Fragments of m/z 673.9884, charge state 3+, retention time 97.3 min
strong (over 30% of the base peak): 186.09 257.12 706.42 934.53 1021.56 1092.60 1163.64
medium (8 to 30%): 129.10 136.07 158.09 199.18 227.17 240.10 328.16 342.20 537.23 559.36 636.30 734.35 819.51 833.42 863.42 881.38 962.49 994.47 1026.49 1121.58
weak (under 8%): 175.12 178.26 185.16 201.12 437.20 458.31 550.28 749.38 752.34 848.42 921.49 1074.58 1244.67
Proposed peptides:
- HAPMISDEIYNIVM(ox)ENK: near certain
Modified residues: oxidation on M14 | Chemical formula: C87H138N22O29S2 | Bond coverage: 9 of 16 | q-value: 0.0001 | Neutral mass: 2018.943 Da | Order not shown by the fragments: H1-M4, S6-D7, M14-K17
What each peak is: b8 at 881.38, imm Y at 136.07, b9 at 994.47, y5 at 636.30, y8 at 1026.49, y7 at 863.42, y8-CH4SO at 962.49, y4 at 537.23, y1-H2O at 129.10, b4 at 437.20, y6 at 749.38, b7 at 752.34, b5 at 550.28

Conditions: Digestion: trypsin. The experiment used HCD for fragmentation.